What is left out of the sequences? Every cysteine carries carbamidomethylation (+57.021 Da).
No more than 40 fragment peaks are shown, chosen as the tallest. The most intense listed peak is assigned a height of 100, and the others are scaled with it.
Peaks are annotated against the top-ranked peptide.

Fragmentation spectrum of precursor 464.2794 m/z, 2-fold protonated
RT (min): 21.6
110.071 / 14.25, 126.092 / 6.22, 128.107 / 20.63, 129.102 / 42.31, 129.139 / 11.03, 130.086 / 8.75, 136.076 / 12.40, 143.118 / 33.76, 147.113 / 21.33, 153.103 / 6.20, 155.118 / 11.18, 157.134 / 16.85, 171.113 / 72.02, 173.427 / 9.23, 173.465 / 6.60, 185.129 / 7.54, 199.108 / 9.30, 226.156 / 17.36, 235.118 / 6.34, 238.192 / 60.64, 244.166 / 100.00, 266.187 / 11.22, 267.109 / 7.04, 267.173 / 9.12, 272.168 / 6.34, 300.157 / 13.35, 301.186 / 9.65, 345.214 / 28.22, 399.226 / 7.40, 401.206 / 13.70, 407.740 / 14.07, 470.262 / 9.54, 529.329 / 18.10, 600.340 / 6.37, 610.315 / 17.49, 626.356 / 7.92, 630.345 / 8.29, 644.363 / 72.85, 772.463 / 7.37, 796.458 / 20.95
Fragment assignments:
  128.107 a1
  129.102 y1-H2O
  130.086 y1-NH3
  147.113 y1
  157.134 int. AI-CO
  171.113 int. TP-CO
  185.129 int. AI
  199.108 int. TP
  226.156 y2-H2O
  244.166 y2
  266.187 b2-H2O
  267.173 b2-NH3
  300.157 int. DAI
  345.214 y3
  399.226 b3
  401.206 int. DAIT
  470.262 b4
  626.356 y6-H2O
  644.363 y6
  772.463 y7
Ranked matches:
  (+42.01)-IKDAITPK | 0.90
Elemental formula: C42H74N10O13 | Mass error: +0.6 ppm | Intensity explained: 63% | Bond coverage: 7 of 7 | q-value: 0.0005 | Measured neutral mass: 926.544 Da | Residues the ladder does not order: none

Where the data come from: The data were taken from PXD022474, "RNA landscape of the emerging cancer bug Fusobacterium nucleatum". The sample was prepared from Fusobacterium nucleatum subsp. nucleatum ATCC 23726. Conditions of this sample: strain: ATCC 23726. Digestion enzyme: trypsin. Acquisition details: instrument Orbitrap Fusion, fragmentation HCD.